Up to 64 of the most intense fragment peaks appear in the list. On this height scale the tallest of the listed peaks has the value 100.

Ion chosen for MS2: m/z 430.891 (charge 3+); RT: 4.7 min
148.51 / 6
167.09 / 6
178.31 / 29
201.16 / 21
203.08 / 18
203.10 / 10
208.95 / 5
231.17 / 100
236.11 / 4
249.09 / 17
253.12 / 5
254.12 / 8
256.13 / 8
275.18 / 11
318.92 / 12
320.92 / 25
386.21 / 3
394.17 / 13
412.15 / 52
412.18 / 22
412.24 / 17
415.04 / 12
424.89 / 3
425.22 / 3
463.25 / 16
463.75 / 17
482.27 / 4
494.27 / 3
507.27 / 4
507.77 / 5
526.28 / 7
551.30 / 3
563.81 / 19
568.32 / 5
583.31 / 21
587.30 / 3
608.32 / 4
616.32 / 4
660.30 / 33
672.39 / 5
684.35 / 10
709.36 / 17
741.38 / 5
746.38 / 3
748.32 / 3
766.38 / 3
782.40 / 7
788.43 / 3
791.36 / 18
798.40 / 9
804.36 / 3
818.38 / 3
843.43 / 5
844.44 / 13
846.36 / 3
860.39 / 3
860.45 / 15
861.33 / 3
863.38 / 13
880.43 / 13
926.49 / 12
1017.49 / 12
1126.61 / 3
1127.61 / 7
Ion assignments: c5 = 583.31; c11(2+) = 563.81; c3 = 412.24; c9(2+) = 463.75; z7 = 709.36; z9 = 880.43; c9 = 926.49; z10 = 1017.49; c2 = 275.18; c6 = 684.35; c8 = 798.40; y8 = 782.40; c4 = 526.28; c7 = 741.38; c10(2+) M+1 = 507.77; c10(2+) = 507.27; z6 = 608.32; z5 = 551.30; z8 = 766.38; z4 = 494.27; precursor-H2O(3+) = 424.89; precursor-NH3(3+) = 425.22; z11(2+) = 587.30; c11 = 1126.61
Hits:
1. TRHNGTGGKSIY (confidence 99%)
Mods: none | Elemental formula: C54H87N19O18 | Share of listed intensity explained: 28% | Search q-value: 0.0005 | Species: Homo sapiens | Measured neutral mass: 1289.651 Da | Residues the ladder does not order: none

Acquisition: The specimen is from Homo sapiens. Recorded for this sample: method: Orbitrap Fusion Lumos, chymotrypsin digest, EThcD. The protease used was chymotrypsin. Fragment ions were generated by EThcD.